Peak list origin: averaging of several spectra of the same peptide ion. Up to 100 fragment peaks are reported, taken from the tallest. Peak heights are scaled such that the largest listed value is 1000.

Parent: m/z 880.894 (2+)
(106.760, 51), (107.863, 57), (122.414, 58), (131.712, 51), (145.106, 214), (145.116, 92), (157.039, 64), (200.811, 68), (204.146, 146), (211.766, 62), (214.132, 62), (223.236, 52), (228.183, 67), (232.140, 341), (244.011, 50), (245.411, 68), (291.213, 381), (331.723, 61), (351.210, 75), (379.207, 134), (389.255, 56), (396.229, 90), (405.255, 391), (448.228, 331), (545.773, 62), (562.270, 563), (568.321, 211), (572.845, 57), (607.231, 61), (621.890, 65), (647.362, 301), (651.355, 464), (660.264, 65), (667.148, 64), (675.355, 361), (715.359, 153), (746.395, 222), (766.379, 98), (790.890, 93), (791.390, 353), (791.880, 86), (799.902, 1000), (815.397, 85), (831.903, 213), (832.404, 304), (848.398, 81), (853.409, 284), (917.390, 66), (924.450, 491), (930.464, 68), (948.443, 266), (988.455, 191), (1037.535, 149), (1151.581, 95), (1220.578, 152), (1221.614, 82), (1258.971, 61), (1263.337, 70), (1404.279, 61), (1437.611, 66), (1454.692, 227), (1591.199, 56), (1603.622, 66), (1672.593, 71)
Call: [iTRAQ4plex]-SFS[Phospho]NIASDM[Oxidation]YNK[iTRAQ4plex] (firm, 99%)
Chemical formula: C67[13C]6H114N17[15N]2O27PS | Explained intensity: 59% | Bond coverage: 9 of 11 | Order taken from the database: S3-N4, S7-D8
What each peak is:
562.270	b4-H3PO4
924.450	y7-CH4SO
651.355	y4-CH4SO
405.255	y2
291.213	y1
675.355	b5-H3PO4
232.140	b1
448.228	b3-H3PO4
832.404	parent-H3PO4++ isotope
853.409	y6-CH4SO
948.443	b8-H3PO4
746.395	b6-H3PO4
145.106	tag ion
831.903	parent-H3PO4++
568.321	y3
988.455	y7
715.359	y4
1037.535	y8-CH4SO
204.146	a1
379.207	b2
766.379	y5-CH4SO
1151.581	y9-CH4SO
351.210	a2
917.390	y6
660.264	b4

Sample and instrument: Sample species: Plasmodium falciparum. The method of fragmentation was HCD.